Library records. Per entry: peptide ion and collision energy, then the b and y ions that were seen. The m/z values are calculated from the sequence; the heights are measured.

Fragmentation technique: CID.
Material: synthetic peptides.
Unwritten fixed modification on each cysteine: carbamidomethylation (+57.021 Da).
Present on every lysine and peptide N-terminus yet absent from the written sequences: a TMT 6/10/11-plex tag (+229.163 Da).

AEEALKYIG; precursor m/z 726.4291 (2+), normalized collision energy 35
301.2073	22	b1
430.2499	12	b2
550.8394	52	b6^2+
559.2925	19	b3
630.3297	15	b4
632.3711	97	b7^2+
688.9131	100	b8^2+
709.4446	23	y4
743.4137	9	b5
822.5287	9	y5
893.5658	15	y6
1022.6083	12	y7
1100.6716	1	b6
1151.6510	11	y8

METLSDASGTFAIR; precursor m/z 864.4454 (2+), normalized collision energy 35
288.2030	9	y2
359.2401	1	y3
361.2107	42	b1
376.2085	3	y7^2+
490.2533	28	b2
506.3085	3	y4
591.3010	16	b3
607.3562	2	y5
619.8224	1	y12^2+
664.3777	5	y6
684.3437	1	y13^2+
704.3850	16	b4
751.4097	9	y7
791.4171	10	b5
822.4468	100	y8
906.4440	92	b6
937.4738	7	y9
977.4811	10	b7
1024.5059	24	y10
1064.5132	6	b8
1121.5345	2	b9
1137.5898	13	y11
1222.5823	5	b10
1238.6376	29	y12
1367.6802	66	y13
1369.6508	6	b11
1440.6879	16	b12
1553.7719	11	b13

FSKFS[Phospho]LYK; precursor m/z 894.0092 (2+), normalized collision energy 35
376.2757	65	y1
377.2386	28	b1
464.2707	7	b2
484.8021	5	b4^2+
539.3391	31	y2
624.8433	8	b6^2+
652.4232	100	y3
662.3776	13	y6^2+
705.8936	99	y7^2+
819.4215	30	y4
821.5286	58	b3
966.4899	6	y5
968.5970	41	b4
1135.5953	2	b5
1248.6794	4	b6
1323.7478	5	y6
1410.7798	11	y7
1411.7427	28	b7

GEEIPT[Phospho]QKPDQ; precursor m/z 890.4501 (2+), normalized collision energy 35
359.1561	4	y3
416.2343	7	b2
422.7399	3	y5^2+
513.2469	2	y6^2+
545.2769	34	b3
561.7733	2	y7^2+
618.3154	3	y8^2+
658.3609	89	b4
682.8367	2	y9^2+
711.3757	74	b8^2+
716.4140	31	y4
747.3580	7	y10^2+
755.4137	7	b5
759.9021	17	b9^2+
817.4156	100	b10^2+
844.4726	41	y5
936.4277	2	b6
1025.4866	20	y6
1064.4863	3	b7
1122.5394	30	y7
1235.6234	7	y8
1364.6660	1	y9
1421.7441	4	b8

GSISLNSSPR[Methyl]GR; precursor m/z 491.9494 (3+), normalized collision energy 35
175.1190	18	y1
201.6322	5	y3^2+
232.1404	16	y2
250.1586	16	y4^2+
287.1917	19	b1
293.6746	9	y5^2+
337.1906	22	y6^2+
374.2237	22	b2
394.2121	14	y7^2+
402.2572	21	y3
450.7541	29	y8^2+
487.3078	43	b3
499.3099	6	y4
550.8122	16	y10^2+
574.3398	100	b4
586.3420	6	y5
594.3282	14	y11^2+
621.8538	16	b10^2+
650.3646	53	b11^2+
673.3740	16	y6
687.4238	52	b5
787.4169	4	y7
801.4668	20	b6
888.4988	4	b7
900.5010	1	y8
975.5308	6	b8
987.5330	2	y9
1072.5836	1	b9